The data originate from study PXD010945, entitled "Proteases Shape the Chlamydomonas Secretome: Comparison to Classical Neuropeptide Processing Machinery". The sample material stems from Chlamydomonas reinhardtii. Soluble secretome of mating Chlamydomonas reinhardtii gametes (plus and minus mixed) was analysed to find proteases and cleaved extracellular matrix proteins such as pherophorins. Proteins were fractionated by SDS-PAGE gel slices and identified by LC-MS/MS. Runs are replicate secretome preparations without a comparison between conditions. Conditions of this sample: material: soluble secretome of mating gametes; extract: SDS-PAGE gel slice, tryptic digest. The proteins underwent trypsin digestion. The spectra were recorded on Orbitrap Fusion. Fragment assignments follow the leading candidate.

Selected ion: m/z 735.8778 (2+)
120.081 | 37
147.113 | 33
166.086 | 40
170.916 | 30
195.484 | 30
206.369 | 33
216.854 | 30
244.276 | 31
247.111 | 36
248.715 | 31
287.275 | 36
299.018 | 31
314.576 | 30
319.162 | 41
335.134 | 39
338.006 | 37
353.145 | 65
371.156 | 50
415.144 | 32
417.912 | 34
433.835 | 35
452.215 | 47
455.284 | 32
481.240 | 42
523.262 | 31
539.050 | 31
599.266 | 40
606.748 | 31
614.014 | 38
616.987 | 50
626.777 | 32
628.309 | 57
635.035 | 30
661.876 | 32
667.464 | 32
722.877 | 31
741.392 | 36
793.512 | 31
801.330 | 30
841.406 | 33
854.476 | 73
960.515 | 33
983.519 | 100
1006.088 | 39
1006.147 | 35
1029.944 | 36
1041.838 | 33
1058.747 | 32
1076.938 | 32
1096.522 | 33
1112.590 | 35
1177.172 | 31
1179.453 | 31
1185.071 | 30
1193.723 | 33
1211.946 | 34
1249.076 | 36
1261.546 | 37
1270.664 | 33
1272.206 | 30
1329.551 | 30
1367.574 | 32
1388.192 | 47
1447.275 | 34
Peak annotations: 147.113 (y1 +K), 481.240 (y4 +YNG), 628.309 (y5 +F), 741.392 (y6 +L), 854.476 (y7 +L), 983.519 (y8 +E), 371.156 (b4-H2O), 599.266 (b6-H2O), 120.081 (imm(F))
Best candidate: EGTTVELLFYNGK
How sure: confident
Modified residues: none; Molecular formula: C67H103N15O22; Calculated mass: 1469.7402 Da; Precursor mass error: +0.6 ppm; Backbone bonds with an ion: 6 of 12; From protein: Elongation factor P (CHLRE_16g691000v5, A0A2K3CSJ6); Protein positions: 136-148; Taxon: Chlamydomonas reinhardtii; Observed mass: 1469.741 Da; Order not shown by the fragments: E1-V5, Y10-G12